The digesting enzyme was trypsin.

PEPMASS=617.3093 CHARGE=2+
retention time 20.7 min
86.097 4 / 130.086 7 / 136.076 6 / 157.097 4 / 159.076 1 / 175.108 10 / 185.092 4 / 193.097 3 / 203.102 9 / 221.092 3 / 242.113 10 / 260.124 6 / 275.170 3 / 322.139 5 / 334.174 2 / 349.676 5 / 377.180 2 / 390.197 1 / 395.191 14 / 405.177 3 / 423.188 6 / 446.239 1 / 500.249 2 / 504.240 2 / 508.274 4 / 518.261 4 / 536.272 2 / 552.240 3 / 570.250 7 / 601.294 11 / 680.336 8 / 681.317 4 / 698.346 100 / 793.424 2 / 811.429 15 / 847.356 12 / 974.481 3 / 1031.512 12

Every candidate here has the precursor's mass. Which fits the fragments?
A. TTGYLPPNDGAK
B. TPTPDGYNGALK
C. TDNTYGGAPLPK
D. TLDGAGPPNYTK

A
Matched b and y fragment ions: 12 for A, 1 for B, 0 for C and 0 for D.

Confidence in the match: high
Ion assignments:
| m/z | ion |
|---|---|
| 275.170 | y3 |
| 390.197 | y4 |
| 504.240 | y5 |
| 601.294 | y6 |
| 698.346 | y7 |
| 349.676 | y7^2+ |
| 811.429 | y8 |
| 1031.512 | y10 |
| 203.102 | b2 |
| 260.124 | b3 |
| 423.188 | b4 |
| 536.272 | b5 |
| 130.086 | y1-NH3 |
| 680.336 | y7-H2O |
| 681.317 | y7-NH3 |
| 793.424 | y8-H2O |
| 185.092 | b2-H2O |
| 242.113 | b3-H2O |
| 405.177 | b4-H2O |
| 518.261 | b5-H2O |
| 175.108 | a2 |
| 395.191 | a4 |
| 508.274 | a5 |
| 159.076 | internal-TG |
| 193.097 | internal-GY-CO |
| 221.092 | internal-GY |
| 322.139 | internal-TGY |
| 334.174 | internal-GYL |
| 552.240 | internal-PPNDGA |
| 86.097 | imm L/I |
| 136.076 | imm Y |